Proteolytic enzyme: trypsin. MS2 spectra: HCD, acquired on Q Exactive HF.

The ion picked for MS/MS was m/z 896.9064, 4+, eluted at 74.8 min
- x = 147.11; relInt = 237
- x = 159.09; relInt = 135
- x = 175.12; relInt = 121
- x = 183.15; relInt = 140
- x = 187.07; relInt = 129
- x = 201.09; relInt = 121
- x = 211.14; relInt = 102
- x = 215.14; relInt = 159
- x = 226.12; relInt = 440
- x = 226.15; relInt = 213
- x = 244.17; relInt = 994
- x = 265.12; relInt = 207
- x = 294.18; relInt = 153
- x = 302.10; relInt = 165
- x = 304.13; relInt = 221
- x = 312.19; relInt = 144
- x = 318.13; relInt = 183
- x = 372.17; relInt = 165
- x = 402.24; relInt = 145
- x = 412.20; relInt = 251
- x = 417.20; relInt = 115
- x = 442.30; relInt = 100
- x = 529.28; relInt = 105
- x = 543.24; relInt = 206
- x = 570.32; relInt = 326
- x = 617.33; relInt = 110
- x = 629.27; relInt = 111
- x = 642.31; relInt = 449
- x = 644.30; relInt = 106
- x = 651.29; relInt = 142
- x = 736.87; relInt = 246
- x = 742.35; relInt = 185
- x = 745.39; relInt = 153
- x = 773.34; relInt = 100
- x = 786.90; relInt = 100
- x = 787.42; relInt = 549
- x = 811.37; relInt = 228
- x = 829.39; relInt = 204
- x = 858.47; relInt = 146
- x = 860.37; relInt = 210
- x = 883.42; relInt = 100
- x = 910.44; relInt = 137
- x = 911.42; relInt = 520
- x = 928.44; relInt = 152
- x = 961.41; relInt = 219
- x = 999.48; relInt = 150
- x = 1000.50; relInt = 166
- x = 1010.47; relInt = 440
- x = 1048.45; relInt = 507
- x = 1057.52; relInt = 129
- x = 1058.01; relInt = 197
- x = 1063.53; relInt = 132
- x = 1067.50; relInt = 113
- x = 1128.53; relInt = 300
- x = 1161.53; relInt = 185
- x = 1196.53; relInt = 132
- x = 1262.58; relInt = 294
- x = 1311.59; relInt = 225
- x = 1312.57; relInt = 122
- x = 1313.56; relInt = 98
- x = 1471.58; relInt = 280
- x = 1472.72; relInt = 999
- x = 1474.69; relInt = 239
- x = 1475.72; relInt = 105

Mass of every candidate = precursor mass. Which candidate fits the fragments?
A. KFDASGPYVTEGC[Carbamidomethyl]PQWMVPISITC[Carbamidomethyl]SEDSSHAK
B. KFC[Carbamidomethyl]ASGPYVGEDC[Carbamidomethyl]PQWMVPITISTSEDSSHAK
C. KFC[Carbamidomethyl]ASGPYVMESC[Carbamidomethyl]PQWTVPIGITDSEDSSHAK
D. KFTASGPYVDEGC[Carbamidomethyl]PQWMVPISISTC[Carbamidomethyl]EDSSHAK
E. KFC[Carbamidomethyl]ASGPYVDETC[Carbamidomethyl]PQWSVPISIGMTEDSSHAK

Result: B, KFC[Carbamidomethyl]ASGPYVGEDC[Carbamidomethyl]PQWMVPITISTSEDSSHAK.

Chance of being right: 0.99
Interpreted peaks:
- 147.11: y1
- 159.09: imm(W)
- 294.18: PIT-18 internal
- 302.10: GED internal
- 312.19: PIT internal
- 318.13: TSE internal
- 412.20: PQW internal
- 529.28: y5
- 543.24: PQWM internal
- 642.31: PQWMV internal
- 644.30: y6
- 651.29: b6
- 736.87: y14^2
- 773.34: y7
- 860.37: y8
- 883.42: a8
- 911.42: b8
- 961.41: y9
- 1010.47: b9
- 1048.45: y10
- 1057.52: y19^2
- 1067.50: b10
- 1128.53: y20-18^2
- 1161.53: y11
- 1196.53: b11
- 1262.58: y12
- 1311.59: b12
- 1471.58: b13
- 1472.72: y14